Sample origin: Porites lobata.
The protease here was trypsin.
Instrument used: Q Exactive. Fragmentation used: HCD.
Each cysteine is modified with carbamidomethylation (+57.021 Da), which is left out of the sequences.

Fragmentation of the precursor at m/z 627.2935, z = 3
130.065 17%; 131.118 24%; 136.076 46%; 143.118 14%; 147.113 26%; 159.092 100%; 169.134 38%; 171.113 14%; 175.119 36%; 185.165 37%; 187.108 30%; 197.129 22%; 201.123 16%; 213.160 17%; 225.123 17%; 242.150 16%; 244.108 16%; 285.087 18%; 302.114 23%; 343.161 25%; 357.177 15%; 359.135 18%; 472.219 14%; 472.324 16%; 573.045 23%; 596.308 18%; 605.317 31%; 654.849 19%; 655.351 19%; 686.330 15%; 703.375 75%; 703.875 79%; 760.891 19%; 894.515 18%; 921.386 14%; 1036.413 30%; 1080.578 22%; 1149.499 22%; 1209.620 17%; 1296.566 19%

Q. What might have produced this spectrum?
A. LQDVQFLDEMSHFDR
Conf.: 0.99

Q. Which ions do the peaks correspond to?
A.
m/z 175.119: y1
m/z 1036.413: y8
m/z 1149.499: y9
m/z 1296.566: y10
m/z 225.123: b2-NH3
m/z 242.150: b2
m/z 357.177: b3
m/z 921.386: y7

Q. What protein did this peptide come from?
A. Catalase (PLOB_00031356, A0ABN8NXC6), residues 36 to 50 (other genes whose proteins hold it: 1).

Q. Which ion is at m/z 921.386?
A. The ion y7 accounts for m/z 921.386: the last 7 residues (EMSHFDR), charge 1+.